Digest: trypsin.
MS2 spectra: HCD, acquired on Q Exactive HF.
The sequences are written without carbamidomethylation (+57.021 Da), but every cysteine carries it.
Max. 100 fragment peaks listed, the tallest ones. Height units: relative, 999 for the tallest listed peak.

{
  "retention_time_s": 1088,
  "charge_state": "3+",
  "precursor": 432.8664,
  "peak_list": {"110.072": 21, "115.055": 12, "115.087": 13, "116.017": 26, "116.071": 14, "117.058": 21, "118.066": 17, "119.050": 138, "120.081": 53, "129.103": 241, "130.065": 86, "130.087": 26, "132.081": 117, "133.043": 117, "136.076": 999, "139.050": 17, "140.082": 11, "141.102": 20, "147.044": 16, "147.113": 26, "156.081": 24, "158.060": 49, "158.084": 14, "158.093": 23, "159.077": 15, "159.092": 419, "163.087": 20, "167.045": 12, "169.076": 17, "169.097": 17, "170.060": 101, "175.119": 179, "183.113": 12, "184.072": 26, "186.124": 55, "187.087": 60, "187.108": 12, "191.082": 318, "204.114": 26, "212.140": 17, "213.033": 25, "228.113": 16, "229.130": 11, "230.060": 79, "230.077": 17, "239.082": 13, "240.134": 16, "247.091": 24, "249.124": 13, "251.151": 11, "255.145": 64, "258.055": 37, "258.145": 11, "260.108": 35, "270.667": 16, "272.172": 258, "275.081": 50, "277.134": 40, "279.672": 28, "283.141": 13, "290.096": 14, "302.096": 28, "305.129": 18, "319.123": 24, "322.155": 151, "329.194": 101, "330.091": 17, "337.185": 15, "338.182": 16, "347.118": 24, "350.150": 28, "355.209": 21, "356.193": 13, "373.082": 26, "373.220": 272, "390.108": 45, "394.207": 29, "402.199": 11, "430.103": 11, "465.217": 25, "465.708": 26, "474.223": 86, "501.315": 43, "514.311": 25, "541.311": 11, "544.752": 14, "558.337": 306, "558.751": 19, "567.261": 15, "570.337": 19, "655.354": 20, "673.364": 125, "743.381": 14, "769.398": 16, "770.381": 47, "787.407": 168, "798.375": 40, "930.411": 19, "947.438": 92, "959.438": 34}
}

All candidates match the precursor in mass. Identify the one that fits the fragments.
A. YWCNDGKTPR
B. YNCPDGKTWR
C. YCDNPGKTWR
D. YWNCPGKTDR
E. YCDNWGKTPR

Answer: A
Ion types: b and y; matched: 14 for A, 2 for B, 2 for C, 7 for D and 7 for E.

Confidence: very high, 99%
Fragment ions:
133.04: immonium C(cam)
136.08: immonium Y
158.09: y1-NH3
159.09: immonium W
175.12: y1
186.12: internal-GK
230.08: internal-ND
255.15: y2-NH3
270.67: y5-H2O 2+
272.17: y2
275.08: internal-CN
279.67: y5 2+
319.12: internal-WC-CO
322.16: a2
337.19: y6 2+
347.12: internal-WC
350.15: b2
355.21: y3-H2O
356.19: y3-NH3
373.22: y3
390.11: internal-CND
394.21: y7 2+
402.20: internal-DGKT
465.22: y8-H2O 2+
465.71: y8-NH3 2+
474.22: y8 2+
501.32: y4
541.31: y5-NH3
558.34: y5
558.75: y9-NH3 2+
567.26: y9 2+
655.35: y6-H2O
673.36: y6
769.40: y7-H2O
770.38: y7-NH3
787.41: y7
930.41: y8-NH3
947.44: y8